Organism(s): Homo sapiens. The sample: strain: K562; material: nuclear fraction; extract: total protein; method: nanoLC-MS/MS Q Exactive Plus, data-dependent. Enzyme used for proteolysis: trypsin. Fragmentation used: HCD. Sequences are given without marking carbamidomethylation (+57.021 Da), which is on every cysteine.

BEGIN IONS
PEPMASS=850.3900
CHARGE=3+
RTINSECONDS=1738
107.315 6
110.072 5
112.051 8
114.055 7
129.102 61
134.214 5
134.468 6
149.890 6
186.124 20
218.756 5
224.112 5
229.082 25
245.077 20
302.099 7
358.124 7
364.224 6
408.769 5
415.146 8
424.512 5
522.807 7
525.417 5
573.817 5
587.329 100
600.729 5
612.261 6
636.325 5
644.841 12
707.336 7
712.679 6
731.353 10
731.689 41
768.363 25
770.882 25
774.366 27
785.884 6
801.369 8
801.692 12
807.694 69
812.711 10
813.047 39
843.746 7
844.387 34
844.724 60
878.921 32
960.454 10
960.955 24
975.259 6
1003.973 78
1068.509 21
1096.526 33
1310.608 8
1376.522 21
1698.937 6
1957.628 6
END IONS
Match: (+42.01)-ADEGKSYSEHDDERVNFPQRK 99%
Modified residues: acetylation on the N-terminus
Elemental formula: C107H161N33O40
Error: -3.8 ppm
Share of listed intensity explained: 66%
Backbone bonds with an ion: 11 of 20
Protein match: Nuclear RNA export factor 1 (NXF1, Q9UBU9)
Location: 2-22
Measured neutral mass: 2548.148 Da
Residues the ladder does not order: S8-E9, H10-D11, R14-K21
Fragment matches: 522.807 is y(8)++, 587.329 is y(9)++, 644.841 is y(10)++, 770.882 is y(12)++, 878.921 is y(14)++, 960.454 is y(15)++, 1003.973 is y(16)++, 1096.526 is y(18)++, 731.353 is y(18)+++, 774.366 is y(19)+++, 812.711 is y(20)+++, 114.055 is b(1), 229.082 is b(2), 358.124 is b(3), 415.146 is b(4), 1376.522 is b(12), 129.102 is y(1)-H2O, 636.325 is y(10)-NH3++, 612.261 is b(6)-H2O, 844.387 is precursor-H2O+++, 844.724 is precursor-NH3+++, 186.124 is int GK, 245.077 is int DE, 302.099 is int DEG, 110.072 is immonium H, 960.955 is y(15)++ M+1